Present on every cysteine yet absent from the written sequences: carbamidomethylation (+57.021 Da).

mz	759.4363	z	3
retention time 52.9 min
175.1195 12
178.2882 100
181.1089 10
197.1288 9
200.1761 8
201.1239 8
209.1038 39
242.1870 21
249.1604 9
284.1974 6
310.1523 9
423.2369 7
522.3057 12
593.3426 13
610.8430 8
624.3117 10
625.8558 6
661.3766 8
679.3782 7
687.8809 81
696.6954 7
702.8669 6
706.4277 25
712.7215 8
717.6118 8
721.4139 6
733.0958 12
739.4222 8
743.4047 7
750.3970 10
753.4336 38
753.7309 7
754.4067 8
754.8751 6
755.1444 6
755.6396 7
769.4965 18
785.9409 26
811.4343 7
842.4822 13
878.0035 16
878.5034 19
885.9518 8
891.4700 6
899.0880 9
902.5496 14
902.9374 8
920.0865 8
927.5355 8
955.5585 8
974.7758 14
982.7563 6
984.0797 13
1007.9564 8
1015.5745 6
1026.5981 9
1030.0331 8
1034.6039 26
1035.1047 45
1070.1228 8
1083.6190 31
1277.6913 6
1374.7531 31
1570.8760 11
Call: HATLVALPVPGHGAGEPIGILTR, probability 0.99
Intensity explained: 63%; Cleavages seen: 15 of 22
Annotated peaks: 175.1195 is y1+ | 769.4965 is y7+ | 955.5585 is y9+ | 1026.5981 is y10+ | 1083.6190 is y11+ | 610.8430 is y12++ | 1277.6913 is y13+ | 1374.7531 is y14+ | 687.8809 is y14++ | 1570.8760 is y16+ | 785.9409 is y16++ | 842.4822 is y17++ | 878.0035 is y18++ | 927.5355 is y19++ | 984.0797 is y20++ | 1034.6039 is y21++ | 1070.1228 is y22++ | 209.1038 is b2+ | 310.1523 is b3+ | 423.2369 is b4+ | 522.3057 is b5+ | 593.3426 is b6+ | 706.4277 is b7+ | 902.5496 is b9+ | 625.8558 is b13++ | 661.3766 is b14++ | 754.4067 is b16++ | 181.1089 is a2+ | 753.4336 is p-H2O+++ | 197.1288 is internal PV | 284.1974 is internal LVA | 878.5034 is y18++ M+1 | 1035.1047 is y21++ M+1

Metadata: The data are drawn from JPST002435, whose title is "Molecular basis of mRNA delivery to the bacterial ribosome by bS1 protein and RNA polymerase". The sample analysed here came from Escherichia coli. Sample conditions: fraction: peptide SEC fraction 7. The peptides come from proteins digested with trypsin. The instrument was Orbitrap Fusion Lumos, and the fragmentation method was HCD.